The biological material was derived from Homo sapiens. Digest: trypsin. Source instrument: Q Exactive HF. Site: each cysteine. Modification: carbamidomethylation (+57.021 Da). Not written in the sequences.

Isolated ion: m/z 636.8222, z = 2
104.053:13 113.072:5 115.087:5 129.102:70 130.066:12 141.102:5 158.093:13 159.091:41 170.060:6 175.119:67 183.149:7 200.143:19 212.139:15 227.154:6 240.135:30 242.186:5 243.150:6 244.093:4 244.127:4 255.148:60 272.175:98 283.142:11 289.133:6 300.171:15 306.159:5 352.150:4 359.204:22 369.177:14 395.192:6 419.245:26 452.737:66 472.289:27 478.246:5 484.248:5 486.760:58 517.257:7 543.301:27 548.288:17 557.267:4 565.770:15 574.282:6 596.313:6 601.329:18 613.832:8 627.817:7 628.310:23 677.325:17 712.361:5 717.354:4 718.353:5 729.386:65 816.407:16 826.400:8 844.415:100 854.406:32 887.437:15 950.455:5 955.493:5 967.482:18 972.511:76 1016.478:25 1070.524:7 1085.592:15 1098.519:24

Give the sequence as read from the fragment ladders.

The neutral mass is 1271.630 Da for the 2+ precursor at m/z 636.8222.

With water plus a proton (19.018) as the starting point, the y ladder from the C-terminus reads:
y1 175.119: +156.101 = R
y2 306.159: +131.040 = M
y3 419.245: +113.086 = L/I
y4 548.288: +129.043 = E
y5 677.325: +129.037 = E
From the final y ion to the whole peptide (MH+): 595.31 = a stretch that the mass alone does not identify

Series: b; read from: N-terminus; start: a proton (1.007):
b ion 240.135: +239.128 = a stretch that the mass alone does not identify
b ion 369.177: +129.042 = E
b ion 596.313: +227.136 = a gap, perhaps A + R, or L/I + N, or Q + V
b ion 854.406: +258.093 = maybe E + E
b ion 967.482: +113.076 = L/I
b ion 1098.519: +131.037 = M
Subtracting water and the last b ion from MH+: 156.11 = R

Together the steps give [239.128 Da]E[227.136 Da]EELMR, with each open stretch written as its mass. Each L may be isoleucine.

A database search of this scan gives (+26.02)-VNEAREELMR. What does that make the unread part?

239.128: (+26.02)-VN, 239.127 by calculation
227.136: AR, 227.138 by calculation
Calculated mass 1271.629 Da; observed 1271.630 Da.

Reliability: 85%
Peak annotations:
104.053: imm. M
158.093: y1-NH3
175.119: y1
212.139: a2
240.135: b2
289.133: y2-NH3
306.159: y2
352.150: b3-NH3
369.177: b3
419.245: y3
452.737: y7++
484.248: b8++
517.257: y8++
548.288: y4
565.770: y9-NH3++
574.282: y9++
596.313: b5
627.817: parent-H2O++
628.310: parent-NH3++
677.325: y5
816.407: y6-NH3
826.400: a7
854.406: b7
887.437: y7-NH3
950.455: b8-NH3
967.482: b8
1016.478: y8-NH3
1070.524: a9
1098.519: b9